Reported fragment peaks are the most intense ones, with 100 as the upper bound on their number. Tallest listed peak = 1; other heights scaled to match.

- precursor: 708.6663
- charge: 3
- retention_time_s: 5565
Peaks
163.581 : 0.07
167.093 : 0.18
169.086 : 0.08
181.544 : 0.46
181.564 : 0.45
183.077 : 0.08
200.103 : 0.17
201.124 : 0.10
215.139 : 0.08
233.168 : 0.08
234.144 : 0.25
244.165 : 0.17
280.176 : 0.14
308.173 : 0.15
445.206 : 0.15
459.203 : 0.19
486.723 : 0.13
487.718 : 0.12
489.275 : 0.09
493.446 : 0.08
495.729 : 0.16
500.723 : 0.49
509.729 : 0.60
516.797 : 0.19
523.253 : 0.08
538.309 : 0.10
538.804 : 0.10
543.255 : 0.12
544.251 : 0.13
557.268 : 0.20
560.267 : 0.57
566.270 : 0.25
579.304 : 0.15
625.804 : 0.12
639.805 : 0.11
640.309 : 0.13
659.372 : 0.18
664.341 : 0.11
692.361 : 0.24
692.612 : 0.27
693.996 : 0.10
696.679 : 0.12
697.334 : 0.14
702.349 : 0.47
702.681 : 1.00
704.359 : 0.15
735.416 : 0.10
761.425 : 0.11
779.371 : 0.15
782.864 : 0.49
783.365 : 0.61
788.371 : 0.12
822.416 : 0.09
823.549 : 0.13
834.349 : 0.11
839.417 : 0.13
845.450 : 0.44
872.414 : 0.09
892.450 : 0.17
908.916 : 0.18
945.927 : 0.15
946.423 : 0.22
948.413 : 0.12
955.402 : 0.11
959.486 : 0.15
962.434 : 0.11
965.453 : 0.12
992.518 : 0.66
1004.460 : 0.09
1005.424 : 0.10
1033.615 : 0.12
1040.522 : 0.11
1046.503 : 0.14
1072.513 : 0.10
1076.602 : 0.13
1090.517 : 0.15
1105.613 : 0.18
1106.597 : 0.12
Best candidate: H[Carbamidomethyl]LNEIDLFHC[Carbamidomethyl]IDPNDSK
Probability: 65%
Not ruled out: [Carbamidomethyl]-HLNEIDLFHC[Carbamidomethyl]IDPNDSK (25%)
The peaks do not settle the modification site.
Protein: Prostaglandin E synthase 3 (Ptges3, Q9R0Q7)
Residues: 49-65
Organism: Mus musculus
What each peak is for the first candidate: [(167.093, "a1"), (234.144, "y2"), (280.176, "a2"), (308.173, "b2"), (445.206, "y4-18"), (560.267, "y5"), (664.341, "b5"), (779.371, "b6"), (782.864, "b12(2+)"), (783.365, "b12(2+) iso1"), (788.371, "y7"), (892.450, "b7"), (908.916, "y15(2+)"), (945.927, "b15(2+)"), (946.423, "b15(2+) iso1"), (948.413, "y8"), (965.453, "y16(2+)")]

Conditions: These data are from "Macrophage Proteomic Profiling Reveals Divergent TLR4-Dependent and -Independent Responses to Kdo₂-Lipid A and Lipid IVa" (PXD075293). The sample comes from Mus musculus. Experimental condition: strain: immortalized bone-marrow-derived macrophages (iBMDM); material: cells; genotype: wild type; treatment: Pam3CSK4 priming then transfected Kdo2-lipid A (double stimulation); time: 6 h priming then 24 h transfection. The peptides come from proteins digested with trypsin. Tandem mass spectra were obtained on LTQ Orbitrap Elite by means of HCD fragmentation.